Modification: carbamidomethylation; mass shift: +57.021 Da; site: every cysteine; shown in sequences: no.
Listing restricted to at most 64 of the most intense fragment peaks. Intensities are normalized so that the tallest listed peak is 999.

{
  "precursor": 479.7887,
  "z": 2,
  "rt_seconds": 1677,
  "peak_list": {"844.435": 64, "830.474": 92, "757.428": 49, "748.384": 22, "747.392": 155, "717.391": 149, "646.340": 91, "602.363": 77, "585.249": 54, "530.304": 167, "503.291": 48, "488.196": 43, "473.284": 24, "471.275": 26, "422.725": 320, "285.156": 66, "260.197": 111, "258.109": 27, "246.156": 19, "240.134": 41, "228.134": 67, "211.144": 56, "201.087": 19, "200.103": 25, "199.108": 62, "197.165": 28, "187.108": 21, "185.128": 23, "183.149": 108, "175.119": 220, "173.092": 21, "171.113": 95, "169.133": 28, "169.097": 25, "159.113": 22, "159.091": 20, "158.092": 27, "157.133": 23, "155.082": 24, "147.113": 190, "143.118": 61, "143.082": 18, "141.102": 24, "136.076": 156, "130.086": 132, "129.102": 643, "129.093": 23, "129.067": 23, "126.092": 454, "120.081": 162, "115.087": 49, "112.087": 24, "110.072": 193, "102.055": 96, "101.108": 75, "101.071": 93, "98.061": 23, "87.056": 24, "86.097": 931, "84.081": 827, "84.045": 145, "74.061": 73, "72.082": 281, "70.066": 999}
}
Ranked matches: {"KLDVSAVAR": "99%"}
Elemental formula: C41H75N13O13
Mass error: +2.2 ppm
Bond coverage: 6 of 8
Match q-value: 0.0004
Taxon: Phaeocystis antarctica
Fragment annotation:
86.097	L/I immonium
84.081	K-NH3 immonium
72.082	V immonium
175.119	y1
717.391	y7
830.474	y8
602.363	y6
101.108	a1
503.291	y5
158.092	y1-NH3
471.275	p-NH3++
112.087	R-NH3 immonium
246.156	y2

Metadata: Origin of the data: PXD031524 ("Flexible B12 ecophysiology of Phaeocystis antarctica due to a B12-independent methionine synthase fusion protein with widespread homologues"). The sample under study is from Phaeocystis antarctica. Protein digestion was performed with trypsin. What were the spectra measured on? Q Exactive.